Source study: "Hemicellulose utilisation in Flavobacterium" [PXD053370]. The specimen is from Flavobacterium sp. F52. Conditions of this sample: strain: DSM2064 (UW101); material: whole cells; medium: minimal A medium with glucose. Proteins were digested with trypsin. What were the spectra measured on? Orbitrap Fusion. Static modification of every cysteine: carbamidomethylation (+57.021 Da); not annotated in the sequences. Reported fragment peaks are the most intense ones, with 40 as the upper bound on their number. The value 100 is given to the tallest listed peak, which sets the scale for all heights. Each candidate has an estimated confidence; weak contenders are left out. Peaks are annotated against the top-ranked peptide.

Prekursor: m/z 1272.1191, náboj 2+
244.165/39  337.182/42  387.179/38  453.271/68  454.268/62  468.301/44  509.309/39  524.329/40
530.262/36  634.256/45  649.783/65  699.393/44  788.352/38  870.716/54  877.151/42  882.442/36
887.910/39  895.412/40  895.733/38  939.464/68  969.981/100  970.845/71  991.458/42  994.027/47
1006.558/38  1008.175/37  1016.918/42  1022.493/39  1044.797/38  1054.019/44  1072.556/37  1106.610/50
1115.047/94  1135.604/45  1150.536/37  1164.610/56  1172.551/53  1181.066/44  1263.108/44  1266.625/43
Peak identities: 1164.610 = y10+; 1022.493 = b10+; 1263.108 = precursor-H2O++
Candidates, best first:
  TVDFGFNLGAGYHFTDNVSVNLR | 0.60
  anything else | 0.40